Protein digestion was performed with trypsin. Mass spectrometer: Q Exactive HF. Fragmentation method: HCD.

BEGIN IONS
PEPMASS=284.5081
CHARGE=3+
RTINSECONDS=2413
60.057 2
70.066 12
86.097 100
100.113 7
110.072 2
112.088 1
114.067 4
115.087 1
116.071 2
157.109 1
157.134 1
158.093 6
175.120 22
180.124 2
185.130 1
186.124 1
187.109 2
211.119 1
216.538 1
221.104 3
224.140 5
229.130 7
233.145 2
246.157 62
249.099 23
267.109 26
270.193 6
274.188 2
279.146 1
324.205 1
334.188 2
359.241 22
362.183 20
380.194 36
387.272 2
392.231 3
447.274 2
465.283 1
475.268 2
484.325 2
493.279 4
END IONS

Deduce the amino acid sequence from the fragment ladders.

Since the precursor at m/z 284.5081 has charge 3+, its neutral mass is 850.502 Da.

y ions: C-terminus first, starting mass water plus a proton (19.018):
y1 175.120: +156.102 = R
y2 246.157: +71.037 = A
y3 359.241: +113.084 = L/I
Step from the final y ion to the whole peptide (MH+): 492.27 = a gap that this step does not resolve

The b ions, taken from the N-terminus, build up from a proton (1.007):
b2 267.109: +266.102 = possibly E + H (order not shown)
b3 380.194: +113.085 = L/I
b4 493.279: +113.085 = L/I
How far from the last b ion to MH+ minus water? 340.22 = a gap that this step does not resolve

That gives [gap 266.102]LLLAR; these steps do not settle the rest. Any L could be I.

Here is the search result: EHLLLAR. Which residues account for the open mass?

The gap of 266.102 is EH, calculated 266.102.
Its calculated mass is 850.502 Da, and the precursor gives 850.502.

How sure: 0.99
Matched peaks:
ion	m/z
imm L/I	86.10
imm H	110.07
imm R-NH3	112.09
y1-H2O	157.11
int LA-CO	157.13
y1-NH3	158.09
y1	175.12
y3++	180.12
int LA	185.13
y2-NH3	229.13
y2	246.16
b2-H2O	249.10
b2	267.11
y3	359.24
b3-H2O	362.18
b3	380.19
a4	465.28
b4-H2O	475.27
b4	493.28